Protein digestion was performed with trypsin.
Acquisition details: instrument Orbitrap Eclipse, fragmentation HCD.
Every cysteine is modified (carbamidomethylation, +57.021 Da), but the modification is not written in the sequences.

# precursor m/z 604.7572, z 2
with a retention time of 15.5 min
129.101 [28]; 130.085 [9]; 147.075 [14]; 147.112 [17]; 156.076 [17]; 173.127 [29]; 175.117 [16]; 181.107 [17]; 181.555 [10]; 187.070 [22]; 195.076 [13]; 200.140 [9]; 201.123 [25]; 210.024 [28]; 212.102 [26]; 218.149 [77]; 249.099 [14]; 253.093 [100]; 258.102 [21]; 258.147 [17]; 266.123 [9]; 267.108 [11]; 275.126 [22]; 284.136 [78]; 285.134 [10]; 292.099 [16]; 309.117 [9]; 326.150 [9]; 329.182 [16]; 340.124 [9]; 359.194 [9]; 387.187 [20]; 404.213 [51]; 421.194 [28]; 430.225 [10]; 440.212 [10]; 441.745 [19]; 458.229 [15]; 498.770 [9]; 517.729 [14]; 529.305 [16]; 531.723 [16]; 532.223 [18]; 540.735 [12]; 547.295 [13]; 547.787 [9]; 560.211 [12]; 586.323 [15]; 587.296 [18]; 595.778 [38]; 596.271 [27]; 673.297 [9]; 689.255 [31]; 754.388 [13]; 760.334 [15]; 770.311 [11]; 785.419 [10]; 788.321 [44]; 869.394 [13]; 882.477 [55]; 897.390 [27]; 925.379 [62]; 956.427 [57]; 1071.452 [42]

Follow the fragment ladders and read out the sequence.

The precursor is at m/z 604.7572, its charge is 2+, and its neutral mass is 1207.500 Da.

y ladder from the C-terminus, baseline water + proton = 19.018:
y1 147.075: +128.057 = Q
y2 284.136: +137.061 = H
y3 421.194: +137.058 = H
y ion 869.394: +448.200 = a stretch of undetermined residues
y ion 956.427: +87.033 = S
y ion 1071.452: +115.025 = D
Intact peptide (MH+) less the final y ion: 137.06 = H

The b series goes from the N-terminus, and its starting value is a proton (1.007):
b2 253.093: +252.086 = a mass that would fit D + H
b3 340.124: +87.031 = S
b5 560.211: +220.087 = a mass that would fit G + Y
b6 689.255: +129.044 = E
b7 788.321: +99.066 = V
b8 925.379: +137.058 = H
Interval from the last b ion to the full peptide (MH+ less H2O): 265.12 = a mass that would fit H + Q

Putting the steps together: HDS[gap 220.087]EVHHQ. This is not a full sequence.

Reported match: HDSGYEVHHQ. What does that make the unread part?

- GY: calculated 220.085, observed 220.087
Its calculated mass is 1207.501 Da, and the precursor gives 1207.500.

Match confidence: 99%
Assigned peaks:
ion	m/z
y1	147.075
y2	284.136
y3	421.194
y7	869.394
y8	956.427
y9	1071.452
b2	253.093
b3	340.124
b5	560.211
b6	689.255
b7	788.321
b8	925.379
b9^2	531.723
y2-18	266.123
y2-17	267.108
b7-18	770.311
a8	897.390
b9^2 M+1	532.223